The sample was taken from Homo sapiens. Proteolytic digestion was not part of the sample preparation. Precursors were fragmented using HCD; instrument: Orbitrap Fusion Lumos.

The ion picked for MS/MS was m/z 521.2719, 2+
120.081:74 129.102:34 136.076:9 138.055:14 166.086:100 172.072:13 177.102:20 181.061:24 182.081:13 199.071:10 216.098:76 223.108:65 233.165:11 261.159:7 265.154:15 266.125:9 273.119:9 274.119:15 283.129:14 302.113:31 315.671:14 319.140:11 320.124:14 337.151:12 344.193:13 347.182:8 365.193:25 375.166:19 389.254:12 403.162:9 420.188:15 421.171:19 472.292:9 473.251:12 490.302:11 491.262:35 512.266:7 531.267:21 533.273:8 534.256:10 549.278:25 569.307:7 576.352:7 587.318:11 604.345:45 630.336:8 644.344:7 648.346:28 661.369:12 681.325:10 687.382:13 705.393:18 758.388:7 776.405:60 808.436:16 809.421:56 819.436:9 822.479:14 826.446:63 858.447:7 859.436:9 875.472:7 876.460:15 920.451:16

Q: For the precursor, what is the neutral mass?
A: M = (m/z − 1.00728) × 2 = 1040.529 Da.

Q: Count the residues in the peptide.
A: A total of 9 residues.

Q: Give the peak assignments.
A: [(120.081, "F immonium"), (166.086, "y1"), (172.072, "int. NG"), (199.071, "b2-NH3"), (216.098, "b2"), (223.108, "y2"), (233.165, "int. FL-CO"), (261.159, "int. FL"), (273.119, "int. TNG"), (319.140, "y3-H2O"), (320.124, "y3-NH3"), (337.151, "y3"), (344.193, "b3"), (389.254, "int. KFL"), (420.188, "y4-H2O"), (421.171, "y4-NH3"), (473.251, "b4-H2O"), (490.302, "int. KFLT"), (491.262, "b4"), (512.266, "p-H2O 2+"), (533.273, "y5-H2O"), (534.256, "y5-NH3"), (576.352, "a5"), (587.318, "b5-NH3"), (604.345, "b5"), (681.325, "y6-NH3"), (687.382, "b6-H2O"), (705.393, "b6"), (808.436, "y7-H2O"), (809.421, "y7-NH3"), (819.436, "b7"), (826.446, "y7"), (858.447, "b8-H2O"), (859.436, "b8-NH3"), (876.460, "b8")]

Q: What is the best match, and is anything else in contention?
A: {"SQKFLTNGF": 0.99}

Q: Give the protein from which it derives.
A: Sodium-coupled neutral amino acid transporter 4 (SLC38A4, Q969I6), residues 49 to 57.

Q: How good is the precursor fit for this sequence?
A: We calculate m/z 521.2718, so the error is +0.1 ppm.

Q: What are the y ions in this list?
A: y1, y2, y3 and y7.

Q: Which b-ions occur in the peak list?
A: b2, b3, b4, b5, b6, b7 and b8.